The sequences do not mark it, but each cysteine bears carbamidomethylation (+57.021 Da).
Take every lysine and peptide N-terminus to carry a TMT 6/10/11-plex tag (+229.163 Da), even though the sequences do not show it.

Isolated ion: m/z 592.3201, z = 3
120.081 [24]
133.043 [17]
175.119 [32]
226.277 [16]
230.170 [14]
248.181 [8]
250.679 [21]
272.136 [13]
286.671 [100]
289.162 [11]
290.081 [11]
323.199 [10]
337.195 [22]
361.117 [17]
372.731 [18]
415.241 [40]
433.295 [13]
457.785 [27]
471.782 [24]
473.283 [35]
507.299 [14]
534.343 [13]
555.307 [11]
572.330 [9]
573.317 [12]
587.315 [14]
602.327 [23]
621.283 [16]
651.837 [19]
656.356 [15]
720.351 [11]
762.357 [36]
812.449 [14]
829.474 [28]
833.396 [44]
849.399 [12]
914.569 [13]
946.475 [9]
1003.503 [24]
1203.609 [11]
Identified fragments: 175.119: y1 +R | 289.162: y2 +N | 473.283: y4 +AI | 602.327: y5 +E | 762.357: y6 +C | 833.396: y7 +A | 946.475: y8 +L | 1003.503: y9 +G | 1203.609: y11 +TV | 572.330: b3 +RAD | 286.671: b3++ | 337.195: b4++ +T | 829.474: b6 +VG | 415.241: b6++ | 471.782: b7++ +L | 507.299: b8++ +A | 587.315: b9++ +C | 651.837: b10++ +E | 272.136: y2-NH3 | 555.307: b3-NH3 | 656.356: b4-NH3 | 812.449: b6-NH3 | 290.081: int CE | 361.117: int ACE | 133.043: imm. C(cam) | 230.170: intact tag
First choice: RADTVGLACEAINR 99%
Mods: only the fixed ones
Formula: C70[13C]4H128N23[15N]O24S
Cleavages seen: 10 of 13
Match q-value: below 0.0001
Organism: Homo sapiens

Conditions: Taxonomy: Homo sapiens. Recorded for this sample: strain: SaOS-2; material: osteosarcoma cells; tmt mix: MST4 overexpression and empty vector control, three replicates each. The sample was digested using trypsin. Acquisition: HCD on Orbitrap Fusion.